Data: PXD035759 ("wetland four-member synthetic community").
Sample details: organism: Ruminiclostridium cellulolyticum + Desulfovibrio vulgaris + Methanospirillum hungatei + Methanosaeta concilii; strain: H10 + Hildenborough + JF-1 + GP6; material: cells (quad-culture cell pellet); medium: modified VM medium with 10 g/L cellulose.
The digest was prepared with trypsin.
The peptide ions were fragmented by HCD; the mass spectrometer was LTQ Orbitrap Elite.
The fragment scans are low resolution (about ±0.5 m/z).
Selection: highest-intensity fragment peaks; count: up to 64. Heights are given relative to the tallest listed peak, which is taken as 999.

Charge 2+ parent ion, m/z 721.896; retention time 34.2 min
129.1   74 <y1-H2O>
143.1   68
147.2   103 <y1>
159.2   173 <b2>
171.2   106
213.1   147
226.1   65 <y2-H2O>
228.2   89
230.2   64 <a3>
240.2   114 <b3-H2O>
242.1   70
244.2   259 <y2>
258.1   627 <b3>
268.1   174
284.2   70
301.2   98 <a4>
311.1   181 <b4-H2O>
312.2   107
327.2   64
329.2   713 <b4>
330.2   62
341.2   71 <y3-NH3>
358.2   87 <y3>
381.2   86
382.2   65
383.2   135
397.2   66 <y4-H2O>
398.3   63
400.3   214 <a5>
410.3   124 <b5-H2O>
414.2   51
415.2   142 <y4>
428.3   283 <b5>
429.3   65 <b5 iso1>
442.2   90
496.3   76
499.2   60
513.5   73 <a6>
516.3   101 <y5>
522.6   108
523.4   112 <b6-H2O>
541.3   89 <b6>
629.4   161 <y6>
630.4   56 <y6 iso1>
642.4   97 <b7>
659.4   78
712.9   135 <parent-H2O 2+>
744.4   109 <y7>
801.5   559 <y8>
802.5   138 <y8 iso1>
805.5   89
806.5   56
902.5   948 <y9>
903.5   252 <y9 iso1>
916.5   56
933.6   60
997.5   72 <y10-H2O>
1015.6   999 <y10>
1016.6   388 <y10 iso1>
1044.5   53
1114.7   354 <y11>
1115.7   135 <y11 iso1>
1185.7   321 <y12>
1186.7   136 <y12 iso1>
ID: TGVAVLTGDLTGNPK 99%
PTMs: none | Elemental formula: C62H107N17O22 | Share of listed intensity explained: 81% | Bond coverage: 13 of 14 | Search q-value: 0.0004 | Precursor neutral mass: 1441.777 Da | Residues whose order the peaks leave open: T1-G2